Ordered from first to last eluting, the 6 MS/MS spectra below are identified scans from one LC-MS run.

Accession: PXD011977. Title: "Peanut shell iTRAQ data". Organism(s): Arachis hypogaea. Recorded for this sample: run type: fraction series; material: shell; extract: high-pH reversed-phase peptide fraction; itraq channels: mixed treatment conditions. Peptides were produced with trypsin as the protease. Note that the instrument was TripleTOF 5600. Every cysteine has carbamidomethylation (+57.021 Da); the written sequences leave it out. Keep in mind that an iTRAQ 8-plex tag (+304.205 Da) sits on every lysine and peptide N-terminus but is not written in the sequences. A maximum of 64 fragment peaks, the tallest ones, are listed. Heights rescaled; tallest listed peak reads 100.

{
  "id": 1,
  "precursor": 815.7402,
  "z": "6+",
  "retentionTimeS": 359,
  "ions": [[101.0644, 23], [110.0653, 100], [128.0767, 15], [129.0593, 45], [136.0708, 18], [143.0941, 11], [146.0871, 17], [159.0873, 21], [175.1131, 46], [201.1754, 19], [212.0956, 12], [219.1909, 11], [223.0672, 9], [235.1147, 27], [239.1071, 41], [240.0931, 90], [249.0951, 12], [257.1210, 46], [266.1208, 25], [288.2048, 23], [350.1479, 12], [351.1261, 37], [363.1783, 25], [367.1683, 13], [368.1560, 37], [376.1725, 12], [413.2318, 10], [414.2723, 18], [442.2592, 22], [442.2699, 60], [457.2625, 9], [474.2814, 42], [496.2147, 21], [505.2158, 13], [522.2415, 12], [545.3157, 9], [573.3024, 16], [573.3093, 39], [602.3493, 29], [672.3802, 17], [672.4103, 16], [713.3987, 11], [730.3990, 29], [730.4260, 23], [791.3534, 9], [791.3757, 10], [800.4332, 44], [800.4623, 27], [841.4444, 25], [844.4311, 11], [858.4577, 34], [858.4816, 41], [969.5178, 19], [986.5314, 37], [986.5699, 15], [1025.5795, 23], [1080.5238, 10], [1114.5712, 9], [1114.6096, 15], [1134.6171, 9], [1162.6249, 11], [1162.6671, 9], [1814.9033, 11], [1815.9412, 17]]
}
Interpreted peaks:
- y2+ +LR, 288.2048
- y3+ +W, 474.2814
- y4+ +Q, 602.3493
- y5+ +Q, 730.3990
- y6+ +Q, 858.4577
- y7+ +Q, 986.5314
- y8+ +Q, 1114.5712
- b1+ +H, 442.2699
- b2+ +M, 573.3093
- b3+ +V, 672.3802
- b4+ +Q, 800.4332
- b7+ +PQH, 1162.6249
- b11++, 844.4311
- b16+++, 791.3757
- y3-NH3+, 457.2625
- y6-NH3+, 841.4444
- b7-NH3++, 573.3024
- a1+, 414.2723
- a2+, 545.3157
- a7+, 1134.6171
- internal PQH, 363.1783
- internal QQQH, 522.2415
- internal PHQYQH, 791.3534
Shortlist:
#1 HMVQPQHPHQYQHYQQNQQQHQQQQQQQQQQQWLR [90%]
Intensity explained: 35%
Source protein: RNA helicase (Ahy_B04g071986, A0A444ZM60)
Position in protein: 38-72
Protein's organism: Arachis hypogaea
Order not fixed by the main ion series: P5-H7, P8-Y11, Q12-Q16, N17-Q27, L34-R35

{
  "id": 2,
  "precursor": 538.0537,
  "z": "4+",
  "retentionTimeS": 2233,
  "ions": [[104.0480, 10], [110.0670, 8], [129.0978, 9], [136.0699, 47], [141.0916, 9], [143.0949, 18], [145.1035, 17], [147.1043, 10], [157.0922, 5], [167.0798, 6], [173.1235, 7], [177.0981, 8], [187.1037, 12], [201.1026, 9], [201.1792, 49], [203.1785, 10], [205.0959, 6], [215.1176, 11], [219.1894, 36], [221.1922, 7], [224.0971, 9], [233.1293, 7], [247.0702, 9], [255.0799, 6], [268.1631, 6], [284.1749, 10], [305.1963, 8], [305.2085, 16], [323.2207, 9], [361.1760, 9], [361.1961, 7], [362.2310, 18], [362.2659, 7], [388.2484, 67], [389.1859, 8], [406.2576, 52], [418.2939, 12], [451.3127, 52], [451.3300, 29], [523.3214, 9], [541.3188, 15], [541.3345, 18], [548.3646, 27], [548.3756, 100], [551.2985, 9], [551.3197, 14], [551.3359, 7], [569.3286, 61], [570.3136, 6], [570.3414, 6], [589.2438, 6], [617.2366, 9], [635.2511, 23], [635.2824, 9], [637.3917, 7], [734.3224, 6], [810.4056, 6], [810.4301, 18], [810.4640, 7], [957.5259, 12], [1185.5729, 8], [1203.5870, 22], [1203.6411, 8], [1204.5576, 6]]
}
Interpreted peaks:
- y1+ +K, 451.3127
- y2+ +P, 548.3756
- b1+ +T, 406.2576
- b2+ +Y, 569.3286
- b5+ +PSG, 810.4301
- b8+ +FMD, 1203.5870
- b2-H2O+, 551.3197
- b8-H2O+, 1185.5729
- a2+, 541.3345
- internal PSGF, 389.1859
- internal PSGFMD, 635.2511
Shortlist:
#1 TYPSGFMDVVSIPK [90%]
Intensity explained: 36%
Source protein: 40S ribosomal protein S4 (Ahy_B09g098635, A0A444XRT3)
Position in protein: 81-94
Protein's organism: Arachis hypogaea
Order not fixed by the main ion series: P3-G5, F6-D8, V9-I12

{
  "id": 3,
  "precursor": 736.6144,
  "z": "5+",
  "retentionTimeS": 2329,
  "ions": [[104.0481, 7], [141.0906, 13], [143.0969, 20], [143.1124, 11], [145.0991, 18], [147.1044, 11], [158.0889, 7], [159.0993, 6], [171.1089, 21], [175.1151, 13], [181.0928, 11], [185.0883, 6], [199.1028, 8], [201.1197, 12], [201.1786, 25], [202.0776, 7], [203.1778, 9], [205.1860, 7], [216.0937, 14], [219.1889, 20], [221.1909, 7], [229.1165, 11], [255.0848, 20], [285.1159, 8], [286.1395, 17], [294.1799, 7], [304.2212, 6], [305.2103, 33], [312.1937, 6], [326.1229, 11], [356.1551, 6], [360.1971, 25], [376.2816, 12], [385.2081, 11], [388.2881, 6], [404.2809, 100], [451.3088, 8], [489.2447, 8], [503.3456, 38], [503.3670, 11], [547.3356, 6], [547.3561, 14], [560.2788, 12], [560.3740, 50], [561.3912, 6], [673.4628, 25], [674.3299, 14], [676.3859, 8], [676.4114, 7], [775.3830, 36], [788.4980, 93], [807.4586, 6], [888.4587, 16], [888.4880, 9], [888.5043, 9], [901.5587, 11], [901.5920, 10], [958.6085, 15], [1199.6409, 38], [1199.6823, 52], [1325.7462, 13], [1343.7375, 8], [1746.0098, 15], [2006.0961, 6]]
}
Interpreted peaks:
- y3+ +GQR, 360.1971
- y4+ +E, 489.2447
- y5+ +A, 560.2788
- y6+ +N, 674.3299
- y7+ +T, 775.3830
- y8+ +I, 888.4587
- y11+ +PTI, 1199.6409
- y14+ +GGK, 1746.0098
- y16+ +ME, 2006.0961
- b1+ +V, 404.2809
- b2+ +V, 503.3456
- b3+ +G, 560.3740
- b4+ +I, 673.4628
- b5+ +D, 788.4980
- b6+ +L, 901.5587
- b7+ +G, 958.6085
- y12-H2O++, 807.4586
- b11-H2O+, 1343.7375
- a1+, 376.2816
- internal GID, 286.1395
- internal PTI, 312.1937
- internal VGID, 385.2081
- internal GGK, 547.3561
Shortlist:
#1 VVGIDLGTTNSAVAAMEGGKPTIITNAEGQR [90%]
Intensity explained: 54%
Order not fixed by the main ion series: T8-A15, M16-E17, G18-K20, P21-I23, G29-R31

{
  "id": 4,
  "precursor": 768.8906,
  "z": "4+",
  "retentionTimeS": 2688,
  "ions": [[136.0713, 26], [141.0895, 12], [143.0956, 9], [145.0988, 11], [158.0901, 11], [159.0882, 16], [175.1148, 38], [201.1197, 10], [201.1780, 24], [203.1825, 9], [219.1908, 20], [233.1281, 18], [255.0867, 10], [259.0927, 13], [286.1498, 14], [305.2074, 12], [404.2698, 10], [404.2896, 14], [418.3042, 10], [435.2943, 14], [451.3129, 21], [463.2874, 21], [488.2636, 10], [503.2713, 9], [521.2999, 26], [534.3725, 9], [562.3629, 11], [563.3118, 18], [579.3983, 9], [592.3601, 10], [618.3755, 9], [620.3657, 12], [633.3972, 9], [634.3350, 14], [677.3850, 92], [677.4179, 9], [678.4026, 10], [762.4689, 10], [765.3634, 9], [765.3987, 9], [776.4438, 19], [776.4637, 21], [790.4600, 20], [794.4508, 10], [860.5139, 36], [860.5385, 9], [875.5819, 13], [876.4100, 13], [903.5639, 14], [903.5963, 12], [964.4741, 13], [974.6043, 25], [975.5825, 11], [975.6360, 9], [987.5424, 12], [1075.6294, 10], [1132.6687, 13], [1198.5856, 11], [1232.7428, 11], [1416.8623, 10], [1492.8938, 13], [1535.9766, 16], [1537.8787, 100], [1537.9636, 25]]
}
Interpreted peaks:
- y4+, 488.2636
- y6+ +NY, 765.3634
- y8+ +AQ, 964.4741
- y21++, 1198.5856
- b2+ +SE, 521.2999
- b3+ +V, 620.3657
- b4+ +G, 677.3850
- b5+ +V, 776.4438
- b7+ +PN, 987.5424
- y1-NH3+, 158.0901
- y2-NH3+, 286.1498
- y7-NH3+, 876.4100
- b2-H2O+, 503.2713
- a3+, 592.3601
Shortlist:
#1 SEVGVPNLSWDDTVAAYAQNYANQR [90%]
Intensity explained: 24%
Order not fixed by the main ion series: S1-E2, P6-N7, L8-Y17, A18-Q19, N20-Y21, A22-R25

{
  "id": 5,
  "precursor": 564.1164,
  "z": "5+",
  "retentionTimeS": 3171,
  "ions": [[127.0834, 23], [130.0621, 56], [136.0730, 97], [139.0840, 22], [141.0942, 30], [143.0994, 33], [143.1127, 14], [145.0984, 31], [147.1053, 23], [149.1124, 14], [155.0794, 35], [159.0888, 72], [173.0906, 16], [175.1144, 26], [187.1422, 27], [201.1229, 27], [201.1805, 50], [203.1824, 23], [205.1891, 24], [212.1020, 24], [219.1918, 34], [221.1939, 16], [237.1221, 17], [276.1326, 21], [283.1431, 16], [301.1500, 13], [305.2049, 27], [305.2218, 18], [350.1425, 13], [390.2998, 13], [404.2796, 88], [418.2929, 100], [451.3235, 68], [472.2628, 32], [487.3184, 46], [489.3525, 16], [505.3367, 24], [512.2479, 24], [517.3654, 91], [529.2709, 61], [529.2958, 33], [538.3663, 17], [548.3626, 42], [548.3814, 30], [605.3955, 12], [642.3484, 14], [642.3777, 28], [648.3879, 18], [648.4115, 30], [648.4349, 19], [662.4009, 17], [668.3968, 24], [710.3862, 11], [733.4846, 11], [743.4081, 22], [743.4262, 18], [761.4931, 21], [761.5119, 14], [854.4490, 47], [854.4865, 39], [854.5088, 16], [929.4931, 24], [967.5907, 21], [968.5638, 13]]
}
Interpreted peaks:
- y1+ +K, 451.3235
- y2+ +P, 548.3626
- y3+ +G, 605.3955
- y4+ +G, 662.4009
- b1+ +V, 404.2796
- b2+ +T, 505.3367
- b3+ +Y, 668.3968
- b5+ +AD, 854.4490
- b2-H2O+, 487.3184
- internal GGP, 212.1020
- internal AGAT, 301.1500
- imm(Y), 136.0730
Shortlist:
#1 VTYADLFQLAGATAVEEAGGPK [90%]
Intensity explained: 26%
Order not fixed by the main ion series: A4-D5, L6-A18

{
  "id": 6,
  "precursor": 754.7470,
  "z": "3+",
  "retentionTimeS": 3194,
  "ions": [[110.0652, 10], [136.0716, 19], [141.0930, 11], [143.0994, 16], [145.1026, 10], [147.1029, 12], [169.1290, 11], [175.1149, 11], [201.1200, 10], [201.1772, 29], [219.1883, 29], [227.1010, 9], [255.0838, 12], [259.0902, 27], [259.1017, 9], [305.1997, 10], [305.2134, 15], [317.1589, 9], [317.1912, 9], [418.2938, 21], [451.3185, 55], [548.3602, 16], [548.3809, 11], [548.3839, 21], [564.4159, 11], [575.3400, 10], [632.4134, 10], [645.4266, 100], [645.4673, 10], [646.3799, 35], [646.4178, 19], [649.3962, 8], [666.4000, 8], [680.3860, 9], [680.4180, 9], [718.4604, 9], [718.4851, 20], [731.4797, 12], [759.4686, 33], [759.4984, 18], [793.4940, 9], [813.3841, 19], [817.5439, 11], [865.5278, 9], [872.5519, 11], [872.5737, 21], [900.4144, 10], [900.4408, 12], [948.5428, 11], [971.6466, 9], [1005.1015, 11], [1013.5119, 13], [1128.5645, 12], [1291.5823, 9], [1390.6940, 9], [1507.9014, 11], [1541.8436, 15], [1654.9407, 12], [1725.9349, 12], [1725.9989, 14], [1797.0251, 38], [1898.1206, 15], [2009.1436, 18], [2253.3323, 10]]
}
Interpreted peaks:
- y7+, 813.3841
- y8+ +S, 900.4144
- y11+ +YDI, 1291.5823
- b4+, 575.3400
- b5+ +A, 646.3799
- b6+ +I, 759.4686
- b7+ +I, 872.5519
- cleaved tag, 305.2134
Shortlist:
#1 GAAAAIIVYDISSTDSFTR [90%]
Intensity explained: 14%
Order not fixed by the main ion series: G1-A4, Y9-I11, S13-R19